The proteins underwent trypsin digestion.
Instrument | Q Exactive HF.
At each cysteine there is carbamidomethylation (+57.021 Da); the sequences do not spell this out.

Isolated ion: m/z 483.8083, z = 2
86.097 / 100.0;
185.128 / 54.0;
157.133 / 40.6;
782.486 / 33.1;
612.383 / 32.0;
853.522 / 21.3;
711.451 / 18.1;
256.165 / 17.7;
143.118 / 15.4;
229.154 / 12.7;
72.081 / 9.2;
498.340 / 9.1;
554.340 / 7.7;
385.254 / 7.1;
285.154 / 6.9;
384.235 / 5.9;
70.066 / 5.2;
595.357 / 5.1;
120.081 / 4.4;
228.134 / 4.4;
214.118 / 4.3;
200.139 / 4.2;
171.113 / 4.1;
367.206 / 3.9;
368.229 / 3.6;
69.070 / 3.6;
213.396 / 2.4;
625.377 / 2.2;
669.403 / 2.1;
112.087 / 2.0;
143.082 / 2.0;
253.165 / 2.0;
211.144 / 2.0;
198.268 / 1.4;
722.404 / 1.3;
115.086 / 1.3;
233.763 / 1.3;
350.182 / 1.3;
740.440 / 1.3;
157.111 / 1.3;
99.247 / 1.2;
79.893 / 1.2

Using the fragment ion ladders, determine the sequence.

Neutral mass 965.602 Da (precursor m/z 483.8083, 2+).

y ions in order from the C-terminus, measured from water plus a proton (19.018):
y2 229.154: +210.136 = maybe L/I + P; order not shown
y3 385.254: +156.100 = R
y4 498.340: +113.086 = L/I
y5 612.383: +114.043 = N
y6 711.451: +99.068 = V
y7 782.486: +71.035 = A
y8 853.522: +71.036 = A
The last y ion falls 113.09 short of MH+, which corresponds to L/I

b ladder from the N-terminus, baseline proton = 1.007:
b2 185.128: +184.121 = maybe A + L/I; order not shown
b3 256.165: +71.037 = A

These steps get as far as LAAVNLR<210.136>, leaving the gaps open. L = Leu or Ile.

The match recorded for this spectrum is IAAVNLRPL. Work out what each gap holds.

210.136: PL, 210.137 by calculation
Its calculated mass is 965.602 Da, and the precursor gives 965.602.

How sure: 0.99
Ions assigned:
229.154 y2
385.254 y3
498.340 y4
612.383 y5
711.451 y6
782.486 y7
853.522 y8
185.128 b2
256.165 b3
211.144 y2-H2O
368.229 y3-NH3
595.357 y5-NH3
157.133 a2
115.086 int AA-CO
143.082 int AA
143.118 int AV-CO
171.113 int AV
200.139 int NL-CO
214.118 int VN
228.134 int NL
285.154 int AVN
384.235 int NLR
70.066 immonium P
72.081 immonium V
86.097 immonium L/I
112.087 immonium R-NH3